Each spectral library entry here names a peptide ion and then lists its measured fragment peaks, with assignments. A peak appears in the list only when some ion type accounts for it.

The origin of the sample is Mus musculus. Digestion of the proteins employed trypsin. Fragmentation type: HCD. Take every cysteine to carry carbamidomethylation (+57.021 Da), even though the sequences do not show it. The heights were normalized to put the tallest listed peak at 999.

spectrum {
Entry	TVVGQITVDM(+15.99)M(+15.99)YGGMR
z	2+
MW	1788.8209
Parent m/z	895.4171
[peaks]
101.07 ... 180 [imm(Q)], 129.10 ... 51 [int(VG-CO)]
157.10 ... 80 [int(VG)], 173.13 ... 919 [a2+]
175.12 ... 51 [y1+], 186.09 ... 235 [int(GQ)]
201.12 ... 861 [b2+], 282.18 ... 53 [b3-H2O+]
285.16 ... 659 [int(VGQ)], 299.17 ... 59 [int(GQI)]
300.19 ... 201 [b3+], 339.20 ... 46 [b4-H2O+]
357.21 ... 64 [b4+], 363.18 ... 53 [y3+]
420.20 ... 156 [y4+], 457.28 ... 43 [a5+]
467.26 ... 71 [b5-H2O+], 485.27 ... 165 [b5+]
580.35 ... 146 [b6-H2O+], 583.27 ... 146 [y5+]
730.31 ... 68 [y6+], 813.34 ... 230 [y7-CH4SO+]
877.33 ... 88 [y7+], 928.37 ... 480 [y8-CH4SO+]
992.36 ... 366 [y8+], 1027.43 ... 254 [y9-CH4SO+]
1091.43 ... 277 [y9+], 1128.48 ... 999 [y10-CH4SO+]
1192.48 ... 663 [y10+], 1241.57 ... 406 [y11-CH4SO+]
1305.57 ... 218 [y11+], 1426.64 ... 371 [y13-CH4SO+]
1490.64 ... 86 [y13+], 1525.72 ... 145 [y14-CH4SO+]
}
Assignment confidence: high

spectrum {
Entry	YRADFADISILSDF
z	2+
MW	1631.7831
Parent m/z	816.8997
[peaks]
120.08 ... 299 [imm(F)], 136.08 ... 53 [imm(Y)]
166.09 ... 373 [y1+], 173.13 ... 63 [int(IS-CO)]
183.11 ... 50 [int(IS-H2O)], 201.12 ... 258 [int(IS)]
203.07 ... 320 [int(SD)], 281.11 ... 385 [y2+]
298.14 ... 209 [int(DIS-H2O)], 314.21 ... 53 [int(ISI)]
316.15 ... 88 [int(DIS)], 368.14 ... 66 [y3+]
506.24 ... 93 [b4+], 511.24 ... 99 [b9-H2O++]
724.34 ... 99 [b6+], 839.37 ... 999 [b7+]
952.45 ... 325 [b8+], 1021.47 ... 880 [b9-H2O+]
1039.48 ... 692 [b9+], 1124.57 ... 562 [a10+]
1152.56 ... 716 [b10+], 1237.66 ... 284 [a11+]
1265.65 ... 85 [b11+]
}
Assignment confidence: high